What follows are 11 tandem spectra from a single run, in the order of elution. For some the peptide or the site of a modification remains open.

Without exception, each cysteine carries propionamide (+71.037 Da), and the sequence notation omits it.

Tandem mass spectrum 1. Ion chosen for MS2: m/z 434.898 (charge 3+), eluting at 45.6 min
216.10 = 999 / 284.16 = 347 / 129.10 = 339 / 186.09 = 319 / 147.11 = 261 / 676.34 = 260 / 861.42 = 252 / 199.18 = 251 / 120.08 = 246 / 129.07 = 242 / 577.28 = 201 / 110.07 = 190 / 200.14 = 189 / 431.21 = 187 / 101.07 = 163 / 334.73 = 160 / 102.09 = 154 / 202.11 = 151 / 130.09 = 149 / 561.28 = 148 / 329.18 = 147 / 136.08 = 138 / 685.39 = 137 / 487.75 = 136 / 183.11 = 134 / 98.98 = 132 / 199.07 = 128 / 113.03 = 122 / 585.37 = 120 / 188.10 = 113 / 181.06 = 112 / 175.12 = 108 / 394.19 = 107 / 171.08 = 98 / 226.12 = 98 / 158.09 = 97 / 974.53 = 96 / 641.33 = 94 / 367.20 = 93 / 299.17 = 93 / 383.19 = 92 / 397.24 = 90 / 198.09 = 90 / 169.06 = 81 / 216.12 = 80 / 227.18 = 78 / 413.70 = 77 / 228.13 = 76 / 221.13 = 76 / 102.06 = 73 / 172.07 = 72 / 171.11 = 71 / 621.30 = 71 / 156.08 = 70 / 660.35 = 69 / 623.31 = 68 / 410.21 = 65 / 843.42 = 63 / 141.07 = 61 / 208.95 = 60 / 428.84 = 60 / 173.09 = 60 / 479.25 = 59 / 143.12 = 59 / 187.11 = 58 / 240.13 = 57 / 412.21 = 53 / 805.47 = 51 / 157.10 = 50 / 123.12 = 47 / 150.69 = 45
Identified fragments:
147.11  y1
367.20  y3
577.28  y5
676.34  y6
861.42  y8
431.21  y8++
487.75  y9++
216.10  b2
329.18  b3
129.10  y1-H2O
130.09  y1-NH3
394.19  y7-NH3++
479.25  y9-NH3++
198.09  b2-H2O
199.07  b2-NH3
188.10  a2
299.17  internal LGQ
101.07  Imm-Q
110.07  Imm-H
136.08  Imm-Y
Peptide matches:
* TNILGQVGH(+15.99)GYK [60%]

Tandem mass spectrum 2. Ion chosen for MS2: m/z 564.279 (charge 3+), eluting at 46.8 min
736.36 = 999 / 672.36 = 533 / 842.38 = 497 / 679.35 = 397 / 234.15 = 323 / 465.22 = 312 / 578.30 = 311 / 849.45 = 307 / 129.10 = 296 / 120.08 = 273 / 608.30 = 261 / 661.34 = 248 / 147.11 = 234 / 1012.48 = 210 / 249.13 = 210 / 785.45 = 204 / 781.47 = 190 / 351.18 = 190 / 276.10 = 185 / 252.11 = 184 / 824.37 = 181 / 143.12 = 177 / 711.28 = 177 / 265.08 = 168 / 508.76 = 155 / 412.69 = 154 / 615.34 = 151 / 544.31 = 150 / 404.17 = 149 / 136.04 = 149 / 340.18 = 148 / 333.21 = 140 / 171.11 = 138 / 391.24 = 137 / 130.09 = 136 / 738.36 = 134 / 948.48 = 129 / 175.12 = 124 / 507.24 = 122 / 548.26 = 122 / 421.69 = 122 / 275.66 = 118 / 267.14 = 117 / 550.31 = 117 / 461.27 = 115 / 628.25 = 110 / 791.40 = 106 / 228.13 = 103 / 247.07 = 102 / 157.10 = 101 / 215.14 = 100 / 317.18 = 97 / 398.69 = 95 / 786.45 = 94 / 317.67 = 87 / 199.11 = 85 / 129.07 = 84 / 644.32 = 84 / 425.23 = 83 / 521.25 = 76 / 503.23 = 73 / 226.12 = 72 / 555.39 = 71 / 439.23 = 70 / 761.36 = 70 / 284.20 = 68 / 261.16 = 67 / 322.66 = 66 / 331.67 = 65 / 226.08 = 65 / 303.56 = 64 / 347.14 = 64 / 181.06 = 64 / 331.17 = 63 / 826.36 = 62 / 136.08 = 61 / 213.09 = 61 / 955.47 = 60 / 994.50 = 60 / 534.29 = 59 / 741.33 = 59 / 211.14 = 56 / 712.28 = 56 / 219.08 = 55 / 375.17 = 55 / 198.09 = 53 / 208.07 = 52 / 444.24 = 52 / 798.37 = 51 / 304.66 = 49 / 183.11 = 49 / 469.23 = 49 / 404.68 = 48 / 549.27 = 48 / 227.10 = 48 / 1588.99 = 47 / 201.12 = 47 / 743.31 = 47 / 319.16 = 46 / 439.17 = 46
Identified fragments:
147.11  y1
234.15  y2
333.21  y3
461.27  y4
608.30  y5
304.66  y5++
736.36  y7
849.45  y8
425.23  y8++
252.11  b3
351.18  b4
465.22  b5
578.30  b6
679.35  b7
340.18  b7++
842.38  b8
421.69  b8++
955.47  b9
1012.48  b10
129.10  y1-H2O
130.09  y1-NH3
444.24  y4-NH3
544.31  y5-CH4SO
615.34  y6-CH4SO
672.36  y7-CH4SO
948.48  y9-CH4SO
548.26  y10-H2O++
661.34  b7-H2O
331.17  b7-H2O++
331.67  b7-NH3++
824.37  b8-H2O
412.69  b8-H2O++
469.23  b9-H2O++
550.31  a6
129.07  internal GA
143.12  internal LG-CO
171.11  internal LG
215.14  internal LT
219.08  internal AM(+15.99)
228.13  internal NL
247.07  internal TM(+31.99)-H2O
265.08  internal TM(+31.99)
276.10  internal M(+15.99)Q
347.14  internal AM(+15.99)Q
375.17  internal M(+15.99)QV
Peptide matches:
* GGHVNLTM(+31.99)LGAM(+15.99)QVSK [90%]

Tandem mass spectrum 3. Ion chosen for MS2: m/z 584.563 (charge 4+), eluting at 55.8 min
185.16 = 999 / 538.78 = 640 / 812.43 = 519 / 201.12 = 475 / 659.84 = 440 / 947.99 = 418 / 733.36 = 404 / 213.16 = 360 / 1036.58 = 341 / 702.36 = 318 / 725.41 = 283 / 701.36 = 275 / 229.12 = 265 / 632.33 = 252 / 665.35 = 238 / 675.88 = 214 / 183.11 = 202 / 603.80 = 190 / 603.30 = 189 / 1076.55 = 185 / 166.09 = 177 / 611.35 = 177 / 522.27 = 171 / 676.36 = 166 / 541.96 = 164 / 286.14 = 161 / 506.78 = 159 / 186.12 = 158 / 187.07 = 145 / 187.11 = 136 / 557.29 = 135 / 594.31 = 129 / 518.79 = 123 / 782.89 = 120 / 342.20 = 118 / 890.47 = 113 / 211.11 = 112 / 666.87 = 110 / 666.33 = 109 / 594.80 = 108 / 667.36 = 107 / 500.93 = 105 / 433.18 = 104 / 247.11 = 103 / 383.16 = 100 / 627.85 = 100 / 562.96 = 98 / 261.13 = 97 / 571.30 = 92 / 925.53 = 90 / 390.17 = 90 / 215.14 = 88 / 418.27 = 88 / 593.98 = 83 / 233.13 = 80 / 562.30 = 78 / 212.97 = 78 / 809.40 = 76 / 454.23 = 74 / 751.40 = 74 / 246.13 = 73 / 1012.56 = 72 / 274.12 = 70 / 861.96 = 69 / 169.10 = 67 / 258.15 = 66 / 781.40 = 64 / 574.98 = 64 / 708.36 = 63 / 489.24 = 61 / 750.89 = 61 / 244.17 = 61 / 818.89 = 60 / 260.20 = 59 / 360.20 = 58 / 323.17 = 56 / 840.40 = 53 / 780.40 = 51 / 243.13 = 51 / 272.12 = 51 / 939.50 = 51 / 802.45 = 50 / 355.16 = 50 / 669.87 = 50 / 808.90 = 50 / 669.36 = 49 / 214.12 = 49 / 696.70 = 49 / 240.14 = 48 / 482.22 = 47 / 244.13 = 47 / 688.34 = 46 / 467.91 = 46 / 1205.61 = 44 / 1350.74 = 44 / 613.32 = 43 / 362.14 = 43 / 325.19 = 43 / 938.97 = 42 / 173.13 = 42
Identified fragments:
260.20  y2
418.27  y4
802.45  y8
1036.58  y10
518.79  y10++
611.35  y12++
1350.74  y13
675.88  y13++
725.41  y14++
812.43  y15++
541.96  y15+++
861.96  y16++
574.98  y16+++
890.47  y17++
593.98  y17+++
947.99  y18++
632.33  y18+++
665.35  y19+++
708.36  y20+++
213.16  b2
342.20  b3
613.32  b6
201.12  y4-NH3++
666.87  y13-H2O++
667.36  y13-NH3++
938.97  y18-H2O++
185.16  a2
169.10  internal VS-H2O
186.12  internal GK
187.07  internal EG
187.11  internal VS
211.11  internal VE-H2O
229.12  internal VE
240.14  internal VSA-H2O
246.13  internal VC-CO
258.15  internal VSA
272.12  internal VN(+0.98)G
274.12  internal VC
286.14  internal VEG
Peptide matches:
* IVEVN(+0.98)GVCVEGKPHGEVVSAIK [98%]

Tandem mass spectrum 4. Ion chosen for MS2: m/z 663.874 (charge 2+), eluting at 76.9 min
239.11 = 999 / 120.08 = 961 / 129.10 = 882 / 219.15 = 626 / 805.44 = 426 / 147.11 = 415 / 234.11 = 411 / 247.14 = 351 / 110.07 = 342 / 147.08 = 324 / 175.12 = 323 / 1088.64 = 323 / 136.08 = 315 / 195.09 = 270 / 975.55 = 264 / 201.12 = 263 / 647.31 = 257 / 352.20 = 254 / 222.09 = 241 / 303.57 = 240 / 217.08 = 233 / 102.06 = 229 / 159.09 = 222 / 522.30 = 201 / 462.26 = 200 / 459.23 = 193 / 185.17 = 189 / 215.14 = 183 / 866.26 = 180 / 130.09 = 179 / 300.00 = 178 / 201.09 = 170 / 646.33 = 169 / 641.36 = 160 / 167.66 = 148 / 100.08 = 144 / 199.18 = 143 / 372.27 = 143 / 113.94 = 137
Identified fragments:
147.11  y1
462.26  y4
805.44  y7
975.55  y9
1088.64  y10
239.11  b2
352.20  b3
522.30  b5
129.10  y1-H2O
130.09  y1-NH3
459.23  internal PVFN(+0.98)
110.07  Imm-H
120.08  Imm-F
Peptide matches:
* THLGLPVFN(+0.98)TVK [75%]

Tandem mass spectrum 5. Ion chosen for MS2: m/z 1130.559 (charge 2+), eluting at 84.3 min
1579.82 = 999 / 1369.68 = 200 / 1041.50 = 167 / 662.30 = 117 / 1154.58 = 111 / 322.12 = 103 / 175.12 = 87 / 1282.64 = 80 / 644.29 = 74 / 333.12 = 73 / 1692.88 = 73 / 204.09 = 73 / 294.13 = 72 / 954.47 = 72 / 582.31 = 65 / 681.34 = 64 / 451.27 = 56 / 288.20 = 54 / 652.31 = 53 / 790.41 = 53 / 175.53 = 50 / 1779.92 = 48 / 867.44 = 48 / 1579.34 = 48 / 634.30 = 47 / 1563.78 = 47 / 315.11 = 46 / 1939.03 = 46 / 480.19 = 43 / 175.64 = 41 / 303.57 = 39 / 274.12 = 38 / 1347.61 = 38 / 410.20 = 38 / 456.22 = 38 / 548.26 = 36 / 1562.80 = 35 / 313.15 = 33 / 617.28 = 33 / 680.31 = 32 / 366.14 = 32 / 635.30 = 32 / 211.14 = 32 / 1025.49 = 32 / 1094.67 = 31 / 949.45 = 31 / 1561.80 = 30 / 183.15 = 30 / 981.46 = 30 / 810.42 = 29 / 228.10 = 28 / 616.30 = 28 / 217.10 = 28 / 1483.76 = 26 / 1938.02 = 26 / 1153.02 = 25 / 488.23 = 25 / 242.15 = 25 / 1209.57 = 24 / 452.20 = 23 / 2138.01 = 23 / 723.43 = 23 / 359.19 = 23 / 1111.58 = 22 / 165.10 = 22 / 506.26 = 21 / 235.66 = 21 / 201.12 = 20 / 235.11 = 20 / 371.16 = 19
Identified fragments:
175.12  y1
288.20  y2
451.27  y3
582.31  y4
810.42  y6
867.44  y7
954.47  y8
1041.50  y9
1154.58  y10
1282.64  y11
1369.68  y12
1579.82  y14
790.41  y14++
1692.88  y15
1779.92  y16
1938.02  y18
322.12  b2
480.19  b4
680.31  b6
1561.80  y14-H2O
1562.80  y14-NH3
662.30  b6-H2O
294.13  a2
452.20  a4
652.31  a6
183.15  internal LP-CO
201.12  internal SL
211.14  internal LP
242.15  internal QL
315.11  internal CGT-H2O
333.12  internal CGT
359.19  internal GTSL
1939.03  y18 M+1
Peptide matches:
* FCGTSLPISQLSSGEVMYLR via the M+1 peak [99%]

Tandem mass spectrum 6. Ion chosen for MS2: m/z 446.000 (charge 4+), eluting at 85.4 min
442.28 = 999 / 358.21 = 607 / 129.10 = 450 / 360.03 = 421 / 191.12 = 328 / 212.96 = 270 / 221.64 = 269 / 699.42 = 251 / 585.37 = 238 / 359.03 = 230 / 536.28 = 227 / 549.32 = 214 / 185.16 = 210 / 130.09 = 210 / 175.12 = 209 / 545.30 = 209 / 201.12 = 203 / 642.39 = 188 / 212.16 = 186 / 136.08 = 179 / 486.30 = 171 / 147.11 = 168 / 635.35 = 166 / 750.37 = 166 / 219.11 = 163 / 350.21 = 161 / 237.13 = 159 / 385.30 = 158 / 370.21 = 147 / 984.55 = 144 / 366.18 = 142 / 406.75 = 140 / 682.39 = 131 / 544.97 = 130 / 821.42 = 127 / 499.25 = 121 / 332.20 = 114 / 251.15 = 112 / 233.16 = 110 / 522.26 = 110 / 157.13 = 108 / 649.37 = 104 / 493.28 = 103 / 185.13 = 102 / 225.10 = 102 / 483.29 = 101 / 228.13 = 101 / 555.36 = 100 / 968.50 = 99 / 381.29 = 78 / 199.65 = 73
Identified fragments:
147.11  y1
358.21  y3
486.30  y4
585.37  y5
699.42  y6
350.21  y6++
406.75  y7++
984.55  y9
549.32  y10++
544.97  y15+++
219.11  b2
968.50  b9
545.30  b15+++
129.10  y1-H2O
130.09  y1-NH3
682.39  y6-NH3
191.12  a2
366.18  internal DIH
Peptide matches:
* FADIHVIGDINVKPNK via the M+1 peak [99%]

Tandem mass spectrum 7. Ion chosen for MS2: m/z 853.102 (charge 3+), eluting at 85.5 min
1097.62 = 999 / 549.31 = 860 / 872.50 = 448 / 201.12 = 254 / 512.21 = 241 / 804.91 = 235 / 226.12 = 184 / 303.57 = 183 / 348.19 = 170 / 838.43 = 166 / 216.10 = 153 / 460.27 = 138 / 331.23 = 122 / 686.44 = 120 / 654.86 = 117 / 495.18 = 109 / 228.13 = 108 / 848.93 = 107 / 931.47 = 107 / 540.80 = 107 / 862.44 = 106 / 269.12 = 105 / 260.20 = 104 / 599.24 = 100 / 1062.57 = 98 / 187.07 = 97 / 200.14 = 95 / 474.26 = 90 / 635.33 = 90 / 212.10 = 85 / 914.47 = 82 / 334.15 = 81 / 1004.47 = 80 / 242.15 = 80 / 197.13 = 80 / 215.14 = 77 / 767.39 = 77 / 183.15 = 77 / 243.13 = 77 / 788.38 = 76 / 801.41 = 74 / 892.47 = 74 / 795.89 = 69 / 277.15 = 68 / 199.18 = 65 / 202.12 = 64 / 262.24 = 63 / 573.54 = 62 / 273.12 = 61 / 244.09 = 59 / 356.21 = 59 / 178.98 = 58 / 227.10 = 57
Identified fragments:
260.20  y2
331.23  y3
460.27  y4
686.44  y6
872.50  y8
1097.62  y10
549.31  y10++
804.91  y16++
201.12  b2
348.19  b3
862.44  b7
540.80  y10-NH3++
931.47  b8-H2O
187.07  internal GE
200.14  internal NL-CO
212.10  internal PN
215.14  internal EL-CO
216.10  internal TN
226.12  internal PQ
227.10  internal EP
228.13  internal NL
243.13  internal EL
244.09  internal GGE
269.12  internal PNG
334.15  internal FW
512.21  internal PNGGGE
Peptide matches:
* SIFWTNLSPNGGGEPQGELLEAIK [90%]

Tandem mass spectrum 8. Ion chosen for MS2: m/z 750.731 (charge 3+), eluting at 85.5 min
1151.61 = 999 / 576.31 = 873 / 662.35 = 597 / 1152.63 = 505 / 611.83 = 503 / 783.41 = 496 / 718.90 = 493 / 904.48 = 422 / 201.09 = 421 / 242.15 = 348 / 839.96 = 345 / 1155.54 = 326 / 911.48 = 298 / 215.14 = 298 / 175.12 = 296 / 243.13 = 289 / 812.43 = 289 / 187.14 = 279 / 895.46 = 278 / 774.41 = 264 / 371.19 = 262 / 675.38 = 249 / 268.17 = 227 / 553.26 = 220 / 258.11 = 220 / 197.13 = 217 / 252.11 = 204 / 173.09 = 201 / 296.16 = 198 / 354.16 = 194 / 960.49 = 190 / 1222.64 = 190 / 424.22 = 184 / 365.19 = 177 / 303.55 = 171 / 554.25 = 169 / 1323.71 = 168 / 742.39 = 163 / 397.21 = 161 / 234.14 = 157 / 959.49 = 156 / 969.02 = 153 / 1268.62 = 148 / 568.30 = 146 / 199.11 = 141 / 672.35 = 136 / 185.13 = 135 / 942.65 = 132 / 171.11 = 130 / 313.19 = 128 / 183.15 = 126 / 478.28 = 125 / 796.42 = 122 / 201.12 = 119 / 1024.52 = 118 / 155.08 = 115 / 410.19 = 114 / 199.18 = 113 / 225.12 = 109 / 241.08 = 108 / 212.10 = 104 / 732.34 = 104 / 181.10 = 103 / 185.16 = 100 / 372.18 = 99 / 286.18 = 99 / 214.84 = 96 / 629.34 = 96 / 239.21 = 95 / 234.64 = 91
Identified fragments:
175.12  y1
675.38  y6
812.43  y7
1151.61  y10
576.31  y10++
1222.64  y11
611.83  y11++
1323.71  y12
662.35  y12++
718.90  y13++
783.41  y14++
839.96  y15++
904.48  y16++
201.09  b2
774.41  y14-H2O++
895.46  y16-H2O++
959.49  y17-H2O++
296.16  b3-H2O
424.22  b4-H2O
553.26  b5-H2O
554.25  b5-NH3
173.09  a2
286.18  a3
185.13  internal AL
187.14  internal LT-CO
197.13  internal LT-H2O
215.14  internal LT
225.12  internal EL-H2O
242.15  internal LQ
243.13  internal EL
258.11  internal QE
313.19  internal ALQ
371.19  internal LQE
Peptide matches:
* EALQELELTAPELHAEATKR via the M+1 peak [99%]

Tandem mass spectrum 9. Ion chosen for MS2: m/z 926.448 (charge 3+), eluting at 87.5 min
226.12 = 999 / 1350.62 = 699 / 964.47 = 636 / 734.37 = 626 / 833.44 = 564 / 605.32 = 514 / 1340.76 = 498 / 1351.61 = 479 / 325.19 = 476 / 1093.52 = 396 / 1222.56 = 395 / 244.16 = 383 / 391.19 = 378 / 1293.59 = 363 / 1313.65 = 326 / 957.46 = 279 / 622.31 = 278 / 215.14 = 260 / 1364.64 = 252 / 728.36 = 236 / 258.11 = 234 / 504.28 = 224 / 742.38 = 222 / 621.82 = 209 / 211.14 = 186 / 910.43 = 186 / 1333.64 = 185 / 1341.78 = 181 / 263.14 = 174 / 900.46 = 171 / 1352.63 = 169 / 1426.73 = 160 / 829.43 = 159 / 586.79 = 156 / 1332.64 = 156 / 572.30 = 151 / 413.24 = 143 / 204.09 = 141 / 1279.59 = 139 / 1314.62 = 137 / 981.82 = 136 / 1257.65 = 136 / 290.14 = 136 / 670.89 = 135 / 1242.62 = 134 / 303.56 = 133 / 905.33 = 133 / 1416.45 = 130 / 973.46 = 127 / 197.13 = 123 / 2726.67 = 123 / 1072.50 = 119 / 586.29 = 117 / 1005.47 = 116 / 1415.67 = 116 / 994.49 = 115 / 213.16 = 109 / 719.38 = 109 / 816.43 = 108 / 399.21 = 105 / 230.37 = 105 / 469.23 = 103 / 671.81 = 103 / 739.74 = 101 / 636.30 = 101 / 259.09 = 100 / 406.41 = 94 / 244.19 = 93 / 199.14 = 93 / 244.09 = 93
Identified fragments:
290.14  y2
391.19  y3
504.28  y4
605.32  y5
734.37  y6
833.44  y7
964.47  y8
1093.52  y9
1222.56  y10
1293.59  y11
1350.62  y12
910.43  y17++
215.14  b2
572.30  b5
829.43  b7
586.29  b10++
1242.62  b11
621.82  b11++
1313.65  b12
1426.73  b13
742.38  b14++
197.13  b2-H2O
258.11  internal EQ
259.09  internal EE
586.79  b10++ M+1
622.31  b11++ M+1
Peptide matches:
* TIDELKEQVDAALGAEEMVETLTDR via the M+1 peak [90%]

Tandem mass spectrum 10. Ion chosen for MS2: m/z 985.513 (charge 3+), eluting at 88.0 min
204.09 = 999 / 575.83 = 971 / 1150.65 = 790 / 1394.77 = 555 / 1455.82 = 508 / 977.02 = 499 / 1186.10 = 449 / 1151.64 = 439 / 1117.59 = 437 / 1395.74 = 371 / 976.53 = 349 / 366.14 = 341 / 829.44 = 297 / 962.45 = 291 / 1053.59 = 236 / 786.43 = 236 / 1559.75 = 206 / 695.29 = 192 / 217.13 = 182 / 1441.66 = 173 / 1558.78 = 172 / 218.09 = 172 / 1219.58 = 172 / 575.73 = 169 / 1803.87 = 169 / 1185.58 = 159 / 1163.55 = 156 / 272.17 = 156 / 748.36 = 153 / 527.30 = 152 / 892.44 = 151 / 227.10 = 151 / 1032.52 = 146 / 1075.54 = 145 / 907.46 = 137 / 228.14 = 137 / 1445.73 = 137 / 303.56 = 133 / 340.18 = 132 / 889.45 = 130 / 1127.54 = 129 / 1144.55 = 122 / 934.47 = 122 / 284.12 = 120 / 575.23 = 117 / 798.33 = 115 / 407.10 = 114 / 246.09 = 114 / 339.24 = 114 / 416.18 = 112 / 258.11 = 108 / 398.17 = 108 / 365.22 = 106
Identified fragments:
786.43  y7
1053.59  y10
527.30  y10++
1150.65  y11
575.83  y11++
1394.77  y13
246.09  b2
284.12  b5++
695.29  b6
962.45  b9
1219.58  b12
1558.78  b15
416.18  b8-H2O++
1144.55  b11-H2O
1075.54  b21-NH3++
218.09  a2
340.18  internal PEL
365.22  internal PPGL
Peptide matches:
* ACPSHQPGISLGPELPFPPGLPTVDNIK via the M+2 peak [90%]

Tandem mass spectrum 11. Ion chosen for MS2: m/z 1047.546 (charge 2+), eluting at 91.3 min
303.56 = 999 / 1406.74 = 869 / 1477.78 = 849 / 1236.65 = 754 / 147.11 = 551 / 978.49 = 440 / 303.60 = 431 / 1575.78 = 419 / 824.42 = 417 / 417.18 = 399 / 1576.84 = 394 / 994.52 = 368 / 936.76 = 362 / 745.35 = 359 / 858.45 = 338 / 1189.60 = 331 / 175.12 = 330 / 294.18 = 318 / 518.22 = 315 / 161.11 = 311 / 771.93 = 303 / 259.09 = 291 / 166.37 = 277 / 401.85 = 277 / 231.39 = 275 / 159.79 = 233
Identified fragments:
147.11  y1
294.18  y2
824.42  y8
994.52  y10
1236.65  y12
1406.74  y14
1477.78  y15
1576.84  y16
518.22  b5
745.35  b8
858.45  b9
417.18  internal PGFD
Peptide matches:
* TPGFDVAGIIEAVGESVSAFK [90%]

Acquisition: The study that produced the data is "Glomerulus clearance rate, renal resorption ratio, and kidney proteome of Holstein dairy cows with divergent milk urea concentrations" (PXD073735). Sample source (organism): Bos taurus. Kidney cortex and medulla powder was lysed, separated by SDS-PAGE, and each lane cut into 10 slices for in-gel trypsin digestion. Peptides were run on EASY-nLC 1200 C18 nanoLC with a Q Exactive HF Orbitrap; slice data merged per animal. The peptides result from digestion with trypsin. Data acquired on Q Exactive HF.